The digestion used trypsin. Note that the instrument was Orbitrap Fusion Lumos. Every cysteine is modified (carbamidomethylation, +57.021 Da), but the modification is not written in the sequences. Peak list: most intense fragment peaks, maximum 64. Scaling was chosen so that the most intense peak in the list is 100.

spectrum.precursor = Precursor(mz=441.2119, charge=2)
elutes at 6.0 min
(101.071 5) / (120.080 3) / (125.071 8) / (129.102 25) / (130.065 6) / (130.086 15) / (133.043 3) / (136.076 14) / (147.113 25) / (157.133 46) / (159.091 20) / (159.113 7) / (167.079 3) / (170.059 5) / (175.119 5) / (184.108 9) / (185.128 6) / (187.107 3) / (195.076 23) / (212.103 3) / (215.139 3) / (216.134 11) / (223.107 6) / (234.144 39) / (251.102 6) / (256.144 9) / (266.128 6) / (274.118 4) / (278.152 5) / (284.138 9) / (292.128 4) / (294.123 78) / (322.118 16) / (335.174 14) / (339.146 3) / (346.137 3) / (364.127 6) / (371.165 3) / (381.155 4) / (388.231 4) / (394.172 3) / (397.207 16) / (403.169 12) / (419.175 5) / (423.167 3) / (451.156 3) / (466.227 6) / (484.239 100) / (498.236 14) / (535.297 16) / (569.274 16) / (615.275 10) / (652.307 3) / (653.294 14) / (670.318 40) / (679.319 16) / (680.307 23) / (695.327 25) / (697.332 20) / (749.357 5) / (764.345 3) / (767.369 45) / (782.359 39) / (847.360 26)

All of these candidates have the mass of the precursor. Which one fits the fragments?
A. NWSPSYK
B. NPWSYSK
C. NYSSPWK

The answer is B, NPWSYSK.

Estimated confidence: 99%
Marked peaks:
mz,ion
484.239,y4
767.369,y6
670.318,y5
234.144,y2
129.102,y1-H2O
147.113,y1
195.076,b2-NH3
159.091,imm W
397.207,y3
130.086,y1-NH3
136.076,imm Y
653.294,y5-NH3
216.134,y2-H2O
284.138,internal PW
184.108,a2
256.144,internal PW-CO
223.107,internal SY-CO
466.227,y4-H2O
251.102,internal SY
749.357,y6-H2O
381.155,b3-NH3
274.118,internal WS
212.103,b2
652.307,y5-H2O